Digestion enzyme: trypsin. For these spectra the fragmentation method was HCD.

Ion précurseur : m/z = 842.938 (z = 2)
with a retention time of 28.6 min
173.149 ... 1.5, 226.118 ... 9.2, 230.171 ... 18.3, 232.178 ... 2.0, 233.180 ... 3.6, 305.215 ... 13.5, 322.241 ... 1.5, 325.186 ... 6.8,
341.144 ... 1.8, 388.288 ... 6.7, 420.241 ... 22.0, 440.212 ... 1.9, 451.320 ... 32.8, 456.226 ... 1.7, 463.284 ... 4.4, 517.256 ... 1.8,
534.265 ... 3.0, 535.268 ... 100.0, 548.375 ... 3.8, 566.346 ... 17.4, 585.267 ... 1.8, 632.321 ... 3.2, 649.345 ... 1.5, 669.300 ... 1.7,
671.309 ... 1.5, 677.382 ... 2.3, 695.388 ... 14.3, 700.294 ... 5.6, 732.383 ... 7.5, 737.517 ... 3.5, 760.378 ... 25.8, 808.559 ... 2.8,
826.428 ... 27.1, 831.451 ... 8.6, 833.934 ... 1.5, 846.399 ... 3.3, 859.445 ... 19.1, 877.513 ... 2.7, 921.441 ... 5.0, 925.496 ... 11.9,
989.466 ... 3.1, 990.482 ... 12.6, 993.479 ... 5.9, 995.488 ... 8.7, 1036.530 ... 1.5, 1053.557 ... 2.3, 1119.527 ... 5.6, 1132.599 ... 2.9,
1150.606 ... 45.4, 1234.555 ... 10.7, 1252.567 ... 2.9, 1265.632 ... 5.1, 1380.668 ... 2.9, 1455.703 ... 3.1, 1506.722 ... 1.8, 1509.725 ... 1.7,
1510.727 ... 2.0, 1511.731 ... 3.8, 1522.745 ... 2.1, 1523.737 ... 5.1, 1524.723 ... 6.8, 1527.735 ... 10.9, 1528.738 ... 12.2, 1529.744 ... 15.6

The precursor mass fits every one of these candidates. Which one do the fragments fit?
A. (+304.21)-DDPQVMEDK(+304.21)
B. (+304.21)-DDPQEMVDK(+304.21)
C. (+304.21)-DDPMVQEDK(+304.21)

(+304.21)-DDPQVMEDK(+304.21), labeled A. Matched b and y ions stand at 16 for A, 12 for B and 12 for C.

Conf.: secure, 99%
Interpreted peaks:
internal PQ 226.12
intact tag 305.22
internal PQV 325.19
internal DPQ 341.14
b1 420.24
internal DPQV 440.21
y1 451.32
internal PQVM 456.23
b2-18 517.26
b2 535.27
y2 566.35
internal PQVME 585.27
b3 632.32
y3-18 677.38
y3 695.39
internal PQVMED 700.29
a4 732.38
b4 760.38
y4 826.43
a5 831.45
parent-18^2 833.93
b5 859.45
y5 925.50
b6 990.48
y6-17 1036.53
y6 1053.56
b7 1119.53
y7-18 1132.60
y7 1150.61
b8 1234.56
y8 1265.63